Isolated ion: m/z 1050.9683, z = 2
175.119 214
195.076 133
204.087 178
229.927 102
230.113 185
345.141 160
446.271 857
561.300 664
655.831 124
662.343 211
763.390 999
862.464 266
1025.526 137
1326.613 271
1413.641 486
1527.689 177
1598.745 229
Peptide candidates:
  TQDGTANSGEDYVTTN(deam)GTLR (0.99)
Modifications: deamidation on N16
Theoretical neutral mass: 2099.9243 Da
Error: -1.1 ppm
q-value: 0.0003
Protein: Calx-beta domain-containing protein (TRIADDRAFT_32198, B3SAK9)
Location: 458-477
Order taken from the database: T1-Q2, G4-T5, G9-D11, G17-L19
Annotation:
175.119 214 y1
195.076 133 unassigned
204.087 178 unassigned
229.927 102 unassigned
230.113 185 b2
345.141 160 b3
446.271 857 y4
561.300 664 y5
655.831 124 unassigned
662.343 211 y6
763.390 999 y7
862.464 266 y8
1025.526 137 y9
1326.613 271 y12
1413.641 486 y13
1527.689 177 y14
1598.745 229 y15

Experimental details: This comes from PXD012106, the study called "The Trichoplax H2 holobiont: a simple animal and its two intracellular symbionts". Taxon: Trichoplax sp. H2. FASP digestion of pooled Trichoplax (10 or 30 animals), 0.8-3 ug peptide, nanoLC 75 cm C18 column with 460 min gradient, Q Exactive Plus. Recorded for this sample: material: whole animals. enzyme=trypsin. These are HCD spectra.